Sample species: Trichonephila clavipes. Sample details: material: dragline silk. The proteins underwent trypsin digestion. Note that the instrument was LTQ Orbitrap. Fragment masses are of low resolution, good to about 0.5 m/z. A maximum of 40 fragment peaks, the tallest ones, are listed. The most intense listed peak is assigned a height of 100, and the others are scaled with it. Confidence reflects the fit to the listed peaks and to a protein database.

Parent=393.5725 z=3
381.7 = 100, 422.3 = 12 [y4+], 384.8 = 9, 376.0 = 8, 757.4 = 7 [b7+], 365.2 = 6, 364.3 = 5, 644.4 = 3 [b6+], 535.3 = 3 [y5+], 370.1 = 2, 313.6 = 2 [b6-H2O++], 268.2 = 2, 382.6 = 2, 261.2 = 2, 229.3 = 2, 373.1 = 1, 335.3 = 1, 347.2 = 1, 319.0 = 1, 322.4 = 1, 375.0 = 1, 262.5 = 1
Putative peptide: KLLTSTISSTK - 90%
Modified residues: none
Monoisotopic mass: 1177.6918 Da
Source protein: Aciniform spidroin 1A variant 1 (AcSp1A1, A0A8X6WHC4)
Position in protein: 236-246
Organism: Trichonephila clavipes
Precursor neutral mass: 1177.696 Da
Order not shown by the fragments: K1-T6, S8-K11